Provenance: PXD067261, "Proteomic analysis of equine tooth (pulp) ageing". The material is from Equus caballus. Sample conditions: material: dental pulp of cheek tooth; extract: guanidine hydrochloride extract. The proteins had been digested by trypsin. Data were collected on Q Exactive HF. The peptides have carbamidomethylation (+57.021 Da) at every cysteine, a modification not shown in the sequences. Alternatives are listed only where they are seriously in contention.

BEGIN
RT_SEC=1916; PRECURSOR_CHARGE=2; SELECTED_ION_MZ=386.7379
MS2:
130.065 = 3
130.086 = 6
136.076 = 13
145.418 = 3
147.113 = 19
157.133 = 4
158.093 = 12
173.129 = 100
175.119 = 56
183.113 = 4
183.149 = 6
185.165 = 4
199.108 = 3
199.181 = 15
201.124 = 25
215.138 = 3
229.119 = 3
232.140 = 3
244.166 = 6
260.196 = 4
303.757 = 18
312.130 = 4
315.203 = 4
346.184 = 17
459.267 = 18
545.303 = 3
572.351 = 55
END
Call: SILLNGR [0.98]
Monoisotopic mass: 771.4603 Da | Precursor error: +1.2 ppm | Intensity explained: 71% | Bonds covered: 5 of 6 | Measured neutral mass: 771.461 Da
Assignments: y1-NH3 at 158.093 | a2 at 173.129 | y1 at 175.119 | b2-H2O at 183.113 | b2 at 201.124 | y2 at 232.140 | y3 at 346.184 | y4 at 459.267 | y5 at 572.351